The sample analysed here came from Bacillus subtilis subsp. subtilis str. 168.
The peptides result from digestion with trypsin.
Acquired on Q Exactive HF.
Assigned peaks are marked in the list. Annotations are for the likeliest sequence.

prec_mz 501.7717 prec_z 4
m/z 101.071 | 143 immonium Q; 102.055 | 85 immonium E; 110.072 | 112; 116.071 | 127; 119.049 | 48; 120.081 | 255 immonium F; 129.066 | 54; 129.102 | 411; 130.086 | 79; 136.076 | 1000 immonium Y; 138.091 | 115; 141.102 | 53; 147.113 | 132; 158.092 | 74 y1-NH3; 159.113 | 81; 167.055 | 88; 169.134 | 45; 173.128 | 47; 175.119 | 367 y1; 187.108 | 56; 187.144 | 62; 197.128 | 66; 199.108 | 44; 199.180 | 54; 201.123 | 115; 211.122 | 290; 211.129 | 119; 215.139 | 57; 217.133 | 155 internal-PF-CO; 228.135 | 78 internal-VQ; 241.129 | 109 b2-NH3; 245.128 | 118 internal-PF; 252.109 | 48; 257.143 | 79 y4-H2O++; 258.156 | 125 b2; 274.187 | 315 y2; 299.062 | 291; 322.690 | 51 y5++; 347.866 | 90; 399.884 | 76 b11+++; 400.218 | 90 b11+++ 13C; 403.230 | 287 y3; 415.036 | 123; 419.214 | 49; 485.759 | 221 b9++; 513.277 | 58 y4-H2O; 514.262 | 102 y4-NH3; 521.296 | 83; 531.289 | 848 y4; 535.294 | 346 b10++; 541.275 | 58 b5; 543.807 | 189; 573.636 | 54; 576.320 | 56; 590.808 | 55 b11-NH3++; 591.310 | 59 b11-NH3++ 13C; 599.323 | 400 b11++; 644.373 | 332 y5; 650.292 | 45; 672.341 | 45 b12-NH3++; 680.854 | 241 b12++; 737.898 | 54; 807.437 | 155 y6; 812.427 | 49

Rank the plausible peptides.
TRPEGGKPFVQYLQEVR
Certainty: 99%